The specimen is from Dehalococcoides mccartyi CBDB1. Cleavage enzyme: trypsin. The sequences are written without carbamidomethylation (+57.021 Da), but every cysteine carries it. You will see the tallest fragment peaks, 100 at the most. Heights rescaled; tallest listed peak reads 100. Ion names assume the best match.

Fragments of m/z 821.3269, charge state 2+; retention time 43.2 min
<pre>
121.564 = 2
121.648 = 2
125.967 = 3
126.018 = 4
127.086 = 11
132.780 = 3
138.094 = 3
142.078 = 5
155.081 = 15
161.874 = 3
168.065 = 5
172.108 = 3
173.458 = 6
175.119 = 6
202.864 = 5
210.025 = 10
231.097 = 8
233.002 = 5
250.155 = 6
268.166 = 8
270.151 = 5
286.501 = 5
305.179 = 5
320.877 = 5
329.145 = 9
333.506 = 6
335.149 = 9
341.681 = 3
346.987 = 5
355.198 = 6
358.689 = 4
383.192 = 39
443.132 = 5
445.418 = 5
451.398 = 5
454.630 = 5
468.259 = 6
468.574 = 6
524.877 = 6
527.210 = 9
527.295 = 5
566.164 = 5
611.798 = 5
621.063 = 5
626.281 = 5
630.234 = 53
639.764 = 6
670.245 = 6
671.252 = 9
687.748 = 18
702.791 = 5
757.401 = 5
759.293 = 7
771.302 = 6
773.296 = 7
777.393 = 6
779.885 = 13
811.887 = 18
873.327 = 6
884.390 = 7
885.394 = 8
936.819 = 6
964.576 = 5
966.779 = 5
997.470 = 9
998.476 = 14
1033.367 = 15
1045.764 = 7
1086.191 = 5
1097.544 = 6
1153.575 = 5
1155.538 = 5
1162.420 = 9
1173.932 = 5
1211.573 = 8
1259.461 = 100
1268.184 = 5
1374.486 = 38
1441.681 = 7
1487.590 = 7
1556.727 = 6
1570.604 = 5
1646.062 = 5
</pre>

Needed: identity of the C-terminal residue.
It is arginine (R).

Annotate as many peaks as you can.
175.119 is y1 +R; 335.149 is y2 +C; 759.293 is y5 +CYT; 873.327 is y6 +N; 1033.367 is y7 +C; 1259.461 is y9 +PE; 630.234 is y9++; 1374.486 is y10 +D; 687.748 is y10++; 155.081 is b2 +GP; 268.166 is b3 +I; 383.192 is b4 +D; 250.155 is b3-H2O; 127.086 is a2; 355.198 is a4

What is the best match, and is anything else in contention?
GPIDPECNCYTCR
Est. probability: 0.99
Other contenders: n/a
Probably mixed in: QAETGGVLLTGM[Oxidation]GM[Oxidation]DK [z=2] - 329.145 is b3; 771.302 is y7; 884.390 is y8; 997.470 is y9